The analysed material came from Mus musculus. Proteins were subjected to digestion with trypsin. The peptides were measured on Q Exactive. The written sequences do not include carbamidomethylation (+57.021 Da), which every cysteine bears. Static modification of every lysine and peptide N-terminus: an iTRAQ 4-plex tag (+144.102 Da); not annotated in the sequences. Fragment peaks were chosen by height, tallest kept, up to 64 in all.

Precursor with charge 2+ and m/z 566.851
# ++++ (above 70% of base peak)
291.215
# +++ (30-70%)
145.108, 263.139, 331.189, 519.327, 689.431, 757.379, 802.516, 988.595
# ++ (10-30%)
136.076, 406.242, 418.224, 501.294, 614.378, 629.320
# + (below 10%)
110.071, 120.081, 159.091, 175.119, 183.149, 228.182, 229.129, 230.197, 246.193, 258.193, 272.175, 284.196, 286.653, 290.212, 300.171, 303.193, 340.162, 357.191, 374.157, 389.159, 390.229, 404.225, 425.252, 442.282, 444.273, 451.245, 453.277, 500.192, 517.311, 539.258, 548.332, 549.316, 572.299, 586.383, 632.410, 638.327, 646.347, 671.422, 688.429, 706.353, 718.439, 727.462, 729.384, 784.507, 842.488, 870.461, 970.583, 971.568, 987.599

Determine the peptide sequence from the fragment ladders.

Precursor: m/z 566.851; charge: 2+; neutral mass: 1131.687 Da.

Start at 19.018 (water plus a proton) and follow the y series from the C-terminus:
y1 291.215: +272.197 = K(+144.10)
y2 406.242: +115.027 = D
y3 519.327: +113.085 = L/I
y4 632.410: +113.083 = L/I
y5 689.431: +57.021 = G
y6 802.516: +113.085 = L/I
End of the y ladder to MH+: 330.18 = W with the terminal +144.10

b series, reading in from the N-terminus, initial value a proton (1.007):
b1 331.189: +330.182 = W with the terminal +144.10
b2 444.273: +113.084 = L/I
b3 501.294: +57.021 = G
b4 614.378: +113.084 = L/I
b5 727.462: +113.084 = L/I
b6 842.488: +115.026 = D
Remaining mass between the last b ion and MH+ - H2O: 272.20 = K(+144.10)

The peptide comes out as WLGILDK, calculated mass 1131.690 Da. Caveat: nothing in these steps tells L from I.

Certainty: 99%
Identified fragments:
* 145.108 = tag ion
* 159.091 = immonium W
* 284.196 = internal LGI
* 291.215 = y1
* 303.193 = a1
* 331.189 = b1
* 406.242 = y2
* 444.273 = b2
* 501.294 = b3
* 519.327 = y3
* 586.383 = a4
* 614.378 = b4
* 632.410 = y4
* 671.422 = y5-18
* 689.431 = y5
* 727.462 = b5
* 784.507 = y6-18
* 802.516 = y6
* 842.488 = b6